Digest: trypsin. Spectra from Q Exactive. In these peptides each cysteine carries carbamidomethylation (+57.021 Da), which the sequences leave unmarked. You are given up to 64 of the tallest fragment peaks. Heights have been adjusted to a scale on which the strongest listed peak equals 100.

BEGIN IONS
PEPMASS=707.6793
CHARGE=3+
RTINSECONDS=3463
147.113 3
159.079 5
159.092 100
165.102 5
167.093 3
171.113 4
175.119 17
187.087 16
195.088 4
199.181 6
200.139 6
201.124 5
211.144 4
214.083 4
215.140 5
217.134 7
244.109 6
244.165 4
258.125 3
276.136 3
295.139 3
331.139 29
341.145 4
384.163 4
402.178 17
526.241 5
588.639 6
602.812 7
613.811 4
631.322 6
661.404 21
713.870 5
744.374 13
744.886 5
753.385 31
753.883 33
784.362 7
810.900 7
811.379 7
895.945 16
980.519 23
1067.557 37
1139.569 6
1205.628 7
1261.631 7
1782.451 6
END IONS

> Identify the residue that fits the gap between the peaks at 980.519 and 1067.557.
The separation is 87.038, consistent with serine (S) at residue mass 87.032.

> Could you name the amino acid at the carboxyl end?
It is arginine (R).

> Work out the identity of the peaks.
175.119 = y1 +R, 661.404 = y5, 980.519 = y8 +STM, 1067.557 = y9 +S, 602.812 = y10^2+ +H, 1261.631 = y11 +G, 631.322 = y11^2+, 753.385 = y13^2+ +PF, 810.900 = y14^2+ +D, 895.945 = y16^2+ +AV, 331.139 = b3 +SGW, 402.178 = b4 +A, 744.374 = y13-18^2+, 384.163 = b4-18, 167.093 = int. GH-28, 171.113 = int. AV, 195.088 = int. GH, 244.109 = int. GW, 258.125 = int. WA, 526.241 = int. PFGHS, 159.092 = W immonium, 753.883 = y13^2+ iso1

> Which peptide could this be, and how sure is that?
SGWAVDPFGHSSTMPYLLR - very high

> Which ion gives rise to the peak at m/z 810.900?
The ion y14^2+ accounts for m/z 810.900: the last 14 residues (DPFGHSSTMPYLLR), charge 2+.